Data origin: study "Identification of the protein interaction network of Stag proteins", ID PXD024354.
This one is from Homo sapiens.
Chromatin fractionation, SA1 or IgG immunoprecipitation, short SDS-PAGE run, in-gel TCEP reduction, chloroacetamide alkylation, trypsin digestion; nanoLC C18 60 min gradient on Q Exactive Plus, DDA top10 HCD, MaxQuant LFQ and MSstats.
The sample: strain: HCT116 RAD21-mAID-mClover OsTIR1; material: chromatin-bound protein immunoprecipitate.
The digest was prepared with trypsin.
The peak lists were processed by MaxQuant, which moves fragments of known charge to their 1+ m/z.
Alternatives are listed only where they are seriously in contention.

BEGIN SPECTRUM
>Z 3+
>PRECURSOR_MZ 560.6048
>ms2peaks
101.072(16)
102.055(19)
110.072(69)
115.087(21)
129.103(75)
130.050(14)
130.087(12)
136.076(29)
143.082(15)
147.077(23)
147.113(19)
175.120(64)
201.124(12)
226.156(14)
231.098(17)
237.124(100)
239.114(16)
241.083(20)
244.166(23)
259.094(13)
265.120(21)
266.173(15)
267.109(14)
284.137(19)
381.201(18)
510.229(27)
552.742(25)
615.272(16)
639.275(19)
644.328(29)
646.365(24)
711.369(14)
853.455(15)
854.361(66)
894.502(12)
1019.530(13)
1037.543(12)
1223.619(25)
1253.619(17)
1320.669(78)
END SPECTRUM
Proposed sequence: EETPGQRPAVTETHQ 90%
PTMs: none | Chemical formula: C69H110N22O27 | Share of listed intensity explained: 33% | Bond coverage: 6 of 14 | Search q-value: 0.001 | Protein match: Serine/arginine repetitive matrix protein 2 (SRRM2, Q9UQ35) | Protein positions: 109-123 | Observed mass: 1678.793 Da | Peptide ends: one end was not made by the enzyme
What each peak is:
Q immonium 101.072
a1 102.055
H immonium 110.072
y1-NH3 130.050
y1 147.077
a2 231.098
b2-H2O 241.083
b2 259.094
y2-NH3 267.109
y2 284.137
y5 615.272
y13^2 711.369
y11 1223.619
y12 1320.669